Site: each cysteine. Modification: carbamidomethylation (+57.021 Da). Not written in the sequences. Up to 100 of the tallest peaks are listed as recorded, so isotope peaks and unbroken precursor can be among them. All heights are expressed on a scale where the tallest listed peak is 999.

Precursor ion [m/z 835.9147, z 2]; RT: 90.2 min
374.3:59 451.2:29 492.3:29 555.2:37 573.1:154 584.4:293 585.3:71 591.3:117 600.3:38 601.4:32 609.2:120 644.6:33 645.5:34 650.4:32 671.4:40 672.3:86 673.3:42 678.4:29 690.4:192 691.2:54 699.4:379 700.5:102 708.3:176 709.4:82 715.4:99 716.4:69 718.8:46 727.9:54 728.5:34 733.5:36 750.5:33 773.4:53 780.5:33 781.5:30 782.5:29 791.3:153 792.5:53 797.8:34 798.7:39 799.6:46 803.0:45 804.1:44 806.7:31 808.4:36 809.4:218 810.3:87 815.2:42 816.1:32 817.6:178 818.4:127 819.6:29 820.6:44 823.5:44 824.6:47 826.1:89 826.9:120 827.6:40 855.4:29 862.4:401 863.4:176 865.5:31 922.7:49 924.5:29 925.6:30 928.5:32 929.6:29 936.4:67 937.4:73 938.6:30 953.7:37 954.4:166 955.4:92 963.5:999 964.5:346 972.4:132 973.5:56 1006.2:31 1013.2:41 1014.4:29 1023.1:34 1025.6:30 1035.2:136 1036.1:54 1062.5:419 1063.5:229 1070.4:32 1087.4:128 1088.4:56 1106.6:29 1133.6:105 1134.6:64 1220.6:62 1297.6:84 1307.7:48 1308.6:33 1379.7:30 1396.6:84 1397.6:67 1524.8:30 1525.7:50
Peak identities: y3 +VQK 374.3, y5 +PI 584.4, y6 +D 699.4, y7 +Y 862.4, y8 +T 963.5, y9 +V 1062.5, y10 +A 1133.6, y11 +S 1220.6, y12 +S 1307.7, y13(2+) +F 727.9, b4 451.2, b6 +SA 609.2, b7 +V 708.3, b8 +T 809.4, b9 +Y 972.4, b10 +D 1087.4, b12 +PI 1297.6, b13 +V 1396.6, b14 +Q 1524.8, b6-H2O 591.3, b7-H2O 690.4, b8-H2O 791.3, b9-H2O 954.4, prec-H2O(2+) 826.9, y5 M+1 585.3, b7-H2O M+1 691.2, y6 M+1 700.5, b7 M+1 709.4, b8 M+1 810.3, y7 M+1 863.4, b9-H2O M+1 955.4, y8 M+1 964.5, b9 M+1 973.5, y9 M+1 1063.5, b10 M+1 1088.4, y10 M+1 1134.6, y12 M+1 1308.6, b13 M+1 1397.6
ID: SEFSSAVTYDPIVQK
Probability correct: 0.99
Formula: C75H115N17O26
Monoisotopic mass: 1669.8199 Da
Precursor mass error: -3.0 ppm
Share of listed intensity explained: 67%
Bond coverage: 12 of 14
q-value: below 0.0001

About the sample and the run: Sample origin: Magallana gigas. Conditions of this sample: material: gill mitochondria; extract: phosphoprotein-enriched mitochondrial proteins. Protease for the digest: trypsin. Fragmentation technique: CID. Fragments were measured at unit resolution, so match them within 0.5 m/z.